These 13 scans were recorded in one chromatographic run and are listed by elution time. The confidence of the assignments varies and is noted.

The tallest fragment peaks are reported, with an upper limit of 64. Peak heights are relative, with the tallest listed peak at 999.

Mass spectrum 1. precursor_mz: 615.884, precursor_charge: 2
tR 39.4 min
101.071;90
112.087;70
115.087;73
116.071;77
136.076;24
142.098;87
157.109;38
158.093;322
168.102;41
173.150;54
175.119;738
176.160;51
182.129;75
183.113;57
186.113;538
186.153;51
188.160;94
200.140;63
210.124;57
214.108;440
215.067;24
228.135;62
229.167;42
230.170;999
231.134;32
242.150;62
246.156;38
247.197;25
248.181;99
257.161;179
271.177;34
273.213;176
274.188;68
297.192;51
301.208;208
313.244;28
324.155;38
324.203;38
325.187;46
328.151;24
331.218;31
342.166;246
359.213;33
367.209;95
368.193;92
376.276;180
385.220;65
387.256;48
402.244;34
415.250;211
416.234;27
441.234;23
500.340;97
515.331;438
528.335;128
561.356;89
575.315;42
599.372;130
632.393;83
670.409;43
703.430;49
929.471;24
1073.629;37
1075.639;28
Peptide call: [TMT6plex]-ANLAAGQK[TMT6plex]
Confidence: 99%
Competing matches: nothing close
Assigned peaks: 101.071: imm. Q, 230.170: whole tag, 273.213: a1, 301.208: b1, 376.276: y1, 387.256: a2, 415.250: b2, 500.340: a3, 528.335: b3, 561.356: y3, 599.372: b4, 632.393: y4, 670.409: b5, 703.430: y5

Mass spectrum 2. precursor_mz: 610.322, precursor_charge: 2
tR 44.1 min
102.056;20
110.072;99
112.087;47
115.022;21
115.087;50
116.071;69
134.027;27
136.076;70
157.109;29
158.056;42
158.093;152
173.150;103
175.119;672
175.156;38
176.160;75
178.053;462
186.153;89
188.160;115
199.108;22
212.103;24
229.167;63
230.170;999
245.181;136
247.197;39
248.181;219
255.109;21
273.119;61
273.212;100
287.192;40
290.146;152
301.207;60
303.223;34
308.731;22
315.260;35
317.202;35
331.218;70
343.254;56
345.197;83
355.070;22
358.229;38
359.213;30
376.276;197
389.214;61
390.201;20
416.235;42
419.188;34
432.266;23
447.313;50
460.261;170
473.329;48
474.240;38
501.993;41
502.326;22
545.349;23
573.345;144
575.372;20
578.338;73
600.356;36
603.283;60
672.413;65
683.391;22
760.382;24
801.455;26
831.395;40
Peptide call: [TMT6plex]-TELVEEDR
Confidence: 99%
Competing matches: nothing close
Assigned peaks: 102.056: imm. E, 112.087: imm. R-NH3, 157.109: y1-H2O, 158.093: y1-NH3, 175.119: y1, 230.170: whole tag, 273.119: y2-NH3, 290.146: y2, 303.223: a1, 331.218: b1, 419.188: y3, 432.266: a2, 460.261: b2, 545.349: a3, 573.345: b3, 672.413: b4, 760.382: y6, 801.455: b5

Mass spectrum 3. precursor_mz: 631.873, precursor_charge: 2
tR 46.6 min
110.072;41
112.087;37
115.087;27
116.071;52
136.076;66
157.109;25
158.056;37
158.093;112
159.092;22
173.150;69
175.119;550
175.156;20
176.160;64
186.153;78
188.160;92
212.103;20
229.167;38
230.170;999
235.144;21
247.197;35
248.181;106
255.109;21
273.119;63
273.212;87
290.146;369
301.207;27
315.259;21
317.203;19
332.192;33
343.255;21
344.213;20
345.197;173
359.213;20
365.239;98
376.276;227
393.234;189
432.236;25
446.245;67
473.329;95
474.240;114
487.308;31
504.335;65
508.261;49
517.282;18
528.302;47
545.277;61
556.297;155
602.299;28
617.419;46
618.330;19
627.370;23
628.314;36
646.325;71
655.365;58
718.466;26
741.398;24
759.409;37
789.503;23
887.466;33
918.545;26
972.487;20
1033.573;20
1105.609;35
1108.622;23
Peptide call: [TMT6plex]-DEATLQK[TMT6plex]
Confidence: 99%
Competing matches: nothing close
Assigned peaks: 230.170: whole tag, 317.203: a1, 345.197: b1, 376.276: y1, 446.245: a2, 474.240: b2, 487.308: y2-NH3, 504.335: y2, 517.282: a3, 545.277: b3, 617.419: y3, 618.330: a4, 628.314: b4-H2O, 646.325: b4, 718.466: y4, 741.398: b5-H2O, 759.409: b5, 789.503: y5, 887.466: b6, 918.545: y6

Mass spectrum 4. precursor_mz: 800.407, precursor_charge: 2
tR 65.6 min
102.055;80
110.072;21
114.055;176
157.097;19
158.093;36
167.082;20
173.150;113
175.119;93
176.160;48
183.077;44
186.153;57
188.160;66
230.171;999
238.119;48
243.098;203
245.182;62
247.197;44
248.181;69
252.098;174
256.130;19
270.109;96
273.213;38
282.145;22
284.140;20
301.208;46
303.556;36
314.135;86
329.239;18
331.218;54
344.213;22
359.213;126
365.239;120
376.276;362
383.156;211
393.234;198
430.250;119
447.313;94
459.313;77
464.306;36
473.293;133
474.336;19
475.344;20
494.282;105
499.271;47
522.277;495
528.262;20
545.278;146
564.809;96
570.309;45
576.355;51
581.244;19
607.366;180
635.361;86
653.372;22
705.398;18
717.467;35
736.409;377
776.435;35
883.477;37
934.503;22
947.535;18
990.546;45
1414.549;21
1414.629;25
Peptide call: [Acetyl]-AEASAPPSAAEEAK[TMT6plex]
Confidence: 95%
Competing matches: nothing close
Assigned peaks: 102.055: imm. E, 114.055: b1, 230.171: whole tag, 238.119: int SAP-H2O, 243.098: b2, 256.130: int SAP, 282.145: int PPS, 314.135: b3, 376.276: y1, 383.156: b4-H2O, 447.313: y2, 564.809: y9++, 576.355: y3, 705.398: y4, 776.435: y5, 934.503: y7

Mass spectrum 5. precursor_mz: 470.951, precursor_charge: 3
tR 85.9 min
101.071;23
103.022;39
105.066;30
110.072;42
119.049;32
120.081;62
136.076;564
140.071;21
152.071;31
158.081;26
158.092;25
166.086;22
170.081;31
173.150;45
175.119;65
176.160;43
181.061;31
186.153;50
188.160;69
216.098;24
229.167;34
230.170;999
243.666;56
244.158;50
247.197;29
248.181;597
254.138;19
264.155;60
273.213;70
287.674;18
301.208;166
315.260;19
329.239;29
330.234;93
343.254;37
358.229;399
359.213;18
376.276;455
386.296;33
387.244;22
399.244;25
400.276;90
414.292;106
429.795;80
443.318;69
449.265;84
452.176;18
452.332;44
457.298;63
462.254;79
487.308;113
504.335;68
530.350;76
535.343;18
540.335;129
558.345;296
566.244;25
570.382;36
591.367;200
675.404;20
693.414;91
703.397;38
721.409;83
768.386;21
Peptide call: [TMT6plex]-AIGSYVSQK[TMT6plex]
Confidence: 99%
Competing matches: nothing close
Assigned peaks: 101.071: imm. Q, 136.076: imm. Y, 230.170: whole tag, 244.158: y2-NH3++, 273.213: a1, 287.674: y3-NH3++, 301.208: b1, 376.276: y1, 386.296: a2, 414.292: b2, 443.318: a3, 462.254: y6-NH3++, 487.308: y2-NH3, 504.335: y2, 530.350: a4, 540.335: b4-H2O, 558.345: b4, 591.367: y3, 693.414: a5, 703.397: b5-H2O, 721.409: b5

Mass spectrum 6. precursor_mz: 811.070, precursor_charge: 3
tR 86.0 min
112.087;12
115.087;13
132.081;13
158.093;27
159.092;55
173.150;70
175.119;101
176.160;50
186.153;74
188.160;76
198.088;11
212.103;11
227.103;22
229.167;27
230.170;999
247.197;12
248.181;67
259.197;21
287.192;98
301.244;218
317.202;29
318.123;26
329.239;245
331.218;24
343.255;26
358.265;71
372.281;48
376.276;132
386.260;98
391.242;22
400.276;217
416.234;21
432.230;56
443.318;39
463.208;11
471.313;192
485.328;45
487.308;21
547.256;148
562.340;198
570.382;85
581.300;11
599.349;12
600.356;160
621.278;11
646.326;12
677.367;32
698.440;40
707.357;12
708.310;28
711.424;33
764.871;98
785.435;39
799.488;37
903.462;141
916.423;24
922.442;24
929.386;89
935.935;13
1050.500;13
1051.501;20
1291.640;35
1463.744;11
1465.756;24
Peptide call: [TMT6plex]-GVVDGQWNGRDDPEDGEK[TMT6plex]
Confidence: 99%
Competing matches: nothing close
Assigned peaks: 112.087: imm. R-NH3, 159.092: imm. W, 230.170: whole tag, 259.197: a1, 287.192: b1, 358.265: a2, 376.276: y1, 386.260: b2, 485.328: b3, 487.308: y2-H2O, 562.340: y3, 600.356: b4, 677.367: y4, 707.357: b11++, 764.871: b12++, 785.435: b6, 903.462: y6, 916.423: y14++

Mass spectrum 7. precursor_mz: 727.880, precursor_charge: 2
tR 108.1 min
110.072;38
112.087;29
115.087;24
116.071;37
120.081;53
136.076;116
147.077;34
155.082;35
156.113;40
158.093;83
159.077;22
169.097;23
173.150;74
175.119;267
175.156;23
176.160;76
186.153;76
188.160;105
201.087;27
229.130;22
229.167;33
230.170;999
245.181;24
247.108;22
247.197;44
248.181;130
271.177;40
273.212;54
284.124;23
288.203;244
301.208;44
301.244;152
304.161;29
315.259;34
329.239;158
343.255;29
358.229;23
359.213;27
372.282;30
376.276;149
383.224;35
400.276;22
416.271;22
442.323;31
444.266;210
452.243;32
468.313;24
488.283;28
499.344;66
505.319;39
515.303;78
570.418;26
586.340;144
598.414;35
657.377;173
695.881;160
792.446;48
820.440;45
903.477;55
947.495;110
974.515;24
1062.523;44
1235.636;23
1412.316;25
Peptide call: [TMT6plex]-VDAAAYM[Oxidation]AELR
Confidence: 98%
Competing matches: nothing close
Assigned peaks: 112.087: imm. R-NH3, 136.076: imm. Y, 158.093: y1-NH3, 175.119: y1, 230.170: whole tag, 271.177: y2-NH3, 288.203: y2, 301.244: a1, 329.239: b1, 416.271: a2, 444.266: b2, 488.283: y4, 515.303: b3, 586.340: b4, 657.377: b5, 695.881: precursor-CH4SO++, 792.446: a6, 820.440: b6, 903.477: b7-CH4SO, 947.495: y9-CH4SO, 974.515: b8-CH4SO, 1062.523: y10-CH4SO

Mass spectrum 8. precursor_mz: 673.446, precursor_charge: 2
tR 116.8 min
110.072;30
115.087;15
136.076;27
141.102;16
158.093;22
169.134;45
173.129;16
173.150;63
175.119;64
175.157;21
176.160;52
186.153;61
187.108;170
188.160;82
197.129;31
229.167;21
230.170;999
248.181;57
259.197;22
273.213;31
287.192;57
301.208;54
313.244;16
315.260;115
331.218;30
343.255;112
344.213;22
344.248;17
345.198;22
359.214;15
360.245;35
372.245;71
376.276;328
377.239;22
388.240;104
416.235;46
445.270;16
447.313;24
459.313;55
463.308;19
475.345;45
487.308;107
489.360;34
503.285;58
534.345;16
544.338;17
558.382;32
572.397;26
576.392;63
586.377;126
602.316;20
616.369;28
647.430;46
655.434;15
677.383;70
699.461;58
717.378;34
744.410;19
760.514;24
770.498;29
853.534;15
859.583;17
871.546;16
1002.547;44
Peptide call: [TMT6plex]-GTVVLATVK[TMT6plex]
Confidence: 99%
Competing matches: nothing close
Assigned peaks: 230.170: whole tag, 259.197: a1, 287.192: b1, 360.245: a2, 372.245: y5-NH3++, 376.276: y1, 388.240: b2, 459.313: a3, 475.345: y2, 487.308: b3, 558.382: y3-H2O, 576.392: y3, 586.377: b4, 647.430: y4, 699.461: b5, 760.514: y5, 770.498: b6, 853.534: b7-H2O, 859.583: y6, 871.546: b7

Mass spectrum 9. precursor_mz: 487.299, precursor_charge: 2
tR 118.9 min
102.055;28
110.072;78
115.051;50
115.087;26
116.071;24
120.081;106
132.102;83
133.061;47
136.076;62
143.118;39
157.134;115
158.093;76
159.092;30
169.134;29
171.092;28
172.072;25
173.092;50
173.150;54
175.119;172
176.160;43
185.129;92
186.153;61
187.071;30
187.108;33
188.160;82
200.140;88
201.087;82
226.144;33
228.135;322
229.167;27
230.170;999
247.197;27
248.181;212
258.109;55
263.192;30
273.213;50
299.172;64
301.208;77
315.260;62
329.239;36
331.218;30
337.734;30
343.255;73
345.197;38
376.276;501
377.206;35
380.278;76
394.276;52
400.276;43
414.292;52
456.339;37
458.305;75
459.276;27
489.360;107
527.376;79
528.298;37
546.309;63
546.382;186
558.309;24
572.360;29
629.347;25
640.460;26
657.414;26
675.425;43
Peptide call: unidentified

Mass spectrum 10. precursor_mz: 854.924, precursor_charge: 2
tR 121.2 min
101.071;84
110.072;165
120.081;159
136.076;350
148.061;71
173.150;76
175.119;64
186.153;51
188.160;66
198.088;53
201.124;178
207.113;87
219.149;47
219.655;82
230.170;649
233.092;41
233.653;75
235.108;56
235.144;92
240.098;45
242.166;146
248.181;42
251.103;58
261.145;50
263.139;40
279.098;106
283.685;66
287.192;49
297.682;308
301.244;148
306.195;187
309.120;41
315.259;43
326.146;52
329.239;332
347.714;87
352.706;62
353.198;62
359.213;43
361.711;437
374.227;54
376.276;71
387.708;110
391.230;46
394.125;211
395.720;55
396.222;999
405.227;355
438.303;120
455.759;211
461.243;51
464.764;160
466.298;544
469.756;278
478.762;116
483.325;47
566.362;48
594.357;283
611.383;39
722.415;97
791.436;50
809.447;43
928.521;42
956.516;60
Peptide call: [TMT6plex]-VHQQSFVYDDIE
Confidence: 95%
Competing matches: nothing close
Assigned peaks: 101.071: imm. Q, 110.072: imm. H, 120.081: imm. F, 136.076: imm. Y, 148.061: y1, 230.170: whole tag, 261.145: y2, 301.244: a1, 329.239: b1, 394.125: int YDD, 438.303: a2, 466.298: b2, 469.756: b6-H2O++, 478.762: b6++, 566.362: a3, 594.357: b3, 722.415: b4, 791.436: b5-H2O, 809.447: b5, 928.521: a6, 956.516: b6

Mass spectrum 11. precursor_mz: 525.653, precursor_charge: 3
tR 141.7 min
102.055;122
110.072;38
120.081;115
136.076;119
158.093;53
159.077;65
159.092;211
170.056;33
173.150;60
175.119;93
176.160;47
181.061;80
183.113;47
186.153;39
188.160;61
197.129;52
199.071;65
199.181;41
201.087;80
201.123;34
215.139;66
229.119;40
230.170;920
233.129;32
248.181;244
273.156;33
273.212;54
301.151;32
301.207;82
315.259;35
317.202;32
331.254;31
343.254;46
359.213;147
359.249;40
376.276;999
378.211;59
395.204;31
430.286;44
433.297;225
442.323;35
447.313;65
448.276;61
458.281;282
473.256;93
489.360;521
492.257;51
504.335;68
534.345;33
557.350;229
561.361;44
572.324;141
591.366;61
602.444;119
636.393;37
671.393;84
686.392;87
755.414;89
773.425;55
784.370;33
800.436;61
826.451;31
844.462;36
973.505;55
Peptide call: [TMT6plex]-EVVESAEILK[TMT6plex]
Confidence: 99%
Competing matches: nothing close
Assigned peaks: 102.055: imm. E, 230.170: whole tag, 359.213: b1, 359.249: y1-NH3, 376.276: y1, 430.286: a2, 458.281: b2, 489.360: y2, 557.350: b3, 602.444: y3, 686.392: b4, 755.414: b5-H2O, 773.425: b5, 826.451: b6-H2O, 844.462: b6, 973.505: b7

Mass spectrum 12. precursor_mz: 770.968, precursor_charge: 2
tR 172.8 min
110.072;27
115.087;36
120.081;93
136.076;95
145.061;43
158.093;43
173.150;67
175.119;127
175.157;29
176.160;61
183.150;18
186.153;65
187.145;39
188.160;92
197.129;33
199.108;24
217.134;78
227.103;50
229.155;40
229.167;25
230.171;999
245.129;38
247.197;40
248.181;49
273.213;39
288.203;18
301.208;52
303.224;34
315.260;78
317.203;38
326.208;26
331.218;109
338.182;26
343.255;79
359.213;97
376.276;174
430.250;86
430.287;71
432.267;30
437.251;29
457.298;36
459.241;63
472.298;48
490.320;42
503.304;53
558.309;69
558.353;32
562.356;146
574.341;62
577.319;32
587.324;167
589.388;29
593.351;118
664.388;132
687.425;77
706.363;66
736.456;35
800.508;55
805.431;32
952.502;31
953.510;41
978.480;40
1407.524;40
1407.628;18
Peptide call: [TMT6plex]-TTAALLLPENLR
Confidence: 90%
Competing matches: nothing close
Assigned peaks: 158.093: y1-NH3, 175.119: y1, 230.171: whole tag, 288.203: y2, 303.224: a1, 331.218: b1, 432.267: b2, 503.304: b3, 574.341: b4, 687.425: b5, 800.508: b6
Probably co-isolated: [TMT6plex]-EAFEVFVNK[TMT6plex], charge 2, m/z 770.95; its peaks: 376.276: y1, 430.250: b2, 490.320: y2, 577.319: b3, 589.388: y3, 706.363: b4, 736.456: y4, 805.431: b5, 952.502: b6

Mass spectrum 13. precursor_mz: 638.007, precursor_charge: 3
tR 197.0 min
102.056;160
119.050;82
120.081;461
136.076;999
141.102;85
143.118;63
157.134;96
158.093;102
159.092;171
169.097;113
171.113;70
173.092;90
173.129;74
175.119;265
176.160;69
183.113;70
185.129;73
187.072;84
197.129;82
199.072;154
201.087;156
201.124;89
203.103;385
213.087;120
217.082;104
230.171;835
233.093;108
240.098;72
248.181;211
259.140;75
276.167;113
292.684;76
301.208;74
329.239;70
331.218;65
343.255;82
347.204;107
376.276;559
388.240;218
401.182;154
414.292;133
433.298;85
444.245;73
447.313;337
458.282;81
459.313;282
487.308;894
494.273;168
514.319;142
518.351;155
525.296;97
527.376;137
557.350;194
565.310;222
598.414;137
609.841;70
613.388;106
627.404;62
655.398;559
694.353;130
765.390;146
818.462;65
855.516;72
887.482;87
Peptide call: [TMT6plex]-TGVPAYSELAEAFATR
Confidence: 99%
Competing matches: nothing close
Assigned peaks: 102.056: imm. E, 120.081: imm. F, 136.076: imm. Y, 141.102: int PA-CO, 157.134: int LA-CO, 158.093: y1-NH3, 169.097: int PA, 173.092: int AT, 175.119: y1, 185.129: int LA, 197.129: int VP, 199.072: int SE-H2O, 201.087: int AE, 217.082: int SE, 230.171: whole tag, 259.140: y2-NH3, 276.167: y2, 331.218: b1, 347.204: y3, 388.240: b2, 459.313: a3, 487.308: b3, 494.273: y4, 565.310: y5, 627.404: a5, 655.398: b5, 694.353: y6, 765.390: y7, 818.462: b6, 887.482: b7-H2O

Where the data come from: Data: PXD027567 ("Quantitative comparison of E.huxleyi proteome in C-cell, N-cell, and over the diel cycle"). The sample comes from Emiliania huxleyi. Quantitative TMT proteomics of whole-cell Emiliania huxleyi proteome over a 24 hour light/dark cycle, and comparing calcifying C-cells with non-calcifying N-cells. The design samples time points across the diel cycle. The peptides come from proteins digested with trypsin. Fragment spectra were generated by HCD and measured on Q Exactive HF.